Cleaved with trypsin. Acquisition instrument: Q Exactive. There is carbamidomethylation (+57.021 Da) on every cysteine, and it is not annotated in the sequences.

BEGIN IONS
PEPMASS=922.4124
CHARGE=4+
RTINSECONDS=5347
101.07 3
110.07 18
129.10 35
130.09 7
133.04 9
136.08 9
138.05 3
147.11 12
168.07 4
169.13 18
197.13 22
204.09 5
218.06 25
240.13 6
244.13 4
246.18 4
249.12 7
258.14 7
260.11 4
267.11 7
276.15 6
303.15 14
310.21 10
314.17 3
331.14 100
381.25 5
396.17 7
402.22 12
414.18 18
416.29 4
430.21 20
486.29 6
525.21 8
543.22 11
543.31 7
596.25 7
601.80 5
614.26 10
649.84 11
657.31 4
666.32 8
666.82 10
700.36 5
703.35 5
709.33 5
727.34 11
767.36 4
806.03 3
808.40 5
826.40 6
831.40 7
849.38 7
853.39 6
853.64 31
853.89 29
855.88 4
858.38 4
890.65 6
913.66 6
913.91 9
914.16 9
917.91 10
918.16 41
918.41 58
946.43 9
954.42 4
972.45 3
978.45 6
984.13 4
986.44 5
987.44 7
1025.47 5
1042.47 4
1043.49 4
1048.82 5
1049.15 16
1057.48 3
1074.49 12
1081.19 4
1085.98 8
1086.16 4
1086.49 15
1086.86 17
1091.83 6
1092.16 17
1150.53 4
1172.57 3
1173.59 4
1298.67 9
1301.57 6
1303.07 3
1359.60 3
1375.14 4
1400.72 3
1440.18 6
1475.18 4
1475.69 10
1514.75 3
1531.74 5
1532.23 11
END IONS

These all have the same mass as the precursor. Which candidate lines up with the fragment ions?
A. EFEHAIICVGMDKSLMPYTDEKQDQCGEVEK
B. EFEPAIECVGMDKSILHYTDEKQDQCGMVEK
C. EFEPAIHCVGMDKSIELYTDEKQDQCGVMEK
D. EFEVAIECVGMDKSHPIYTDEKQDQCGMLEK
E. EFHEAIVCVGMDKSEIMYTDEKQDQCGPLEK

Select E (EFHEAIVCVGMDKSEIMYTDEKQDQCGPLEK).

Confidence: 0.90
Fragment matches:
101.07: imm(Q)
110.07: imm(H)
129.10: y1-H2O
130.09: y1-NH3
133.04: imm(C(cam))
136.08: imm(Y)
147.11: y1
249.12: a2
258.14: y2-H2O
276.15: y2
314.17: internal-EAI
396.17: b3-H2O
414.18: b3
486.29: y4
525.21: b4-H2O
543.22: b4
543.31: y5
596.25: b5-H2O
601.80: y10²⁺
614.26: b5
657.31: y11-H2O²⁺
666.32: y11²⁺
666.82: y11²⁺ isotope
703.35: y6
709.33: b6-H2O
727.34: b6
808.40: b7-H2O
826.40: b7
831.40: y7
853.39: y29⁴⁺
855.88: y14²⁺
858.38: b15-NH3²⁺
917.91: p-H2O⁴⁺
918.16: p-NH3⁴⁺
918.41: p-NH3⁴⁺ isotope
946.43: y8
954.42: y24³⁺
986.44: b8
987.44: y25³⁺
1042.47: y17²⁺
1048.82: y27³⁺
1049.15: y27³⁺ isotope
1074.49: y9
1085.98: y18²⁺
1086.49: y18²⁺ isotope
1091.83: y28³⁺
1092.16: y28³⁺ isotope
1301.57: y22²⁺
Apparently also in the isolation window: CGLVPVLAENYETRPGSACVDTPEEGYHAVAVVK (4+), giving b2 218.06, y2 246.18, b3 331.14, y4 416.29, b4 430.21, y12 1298.67, y14 1514.75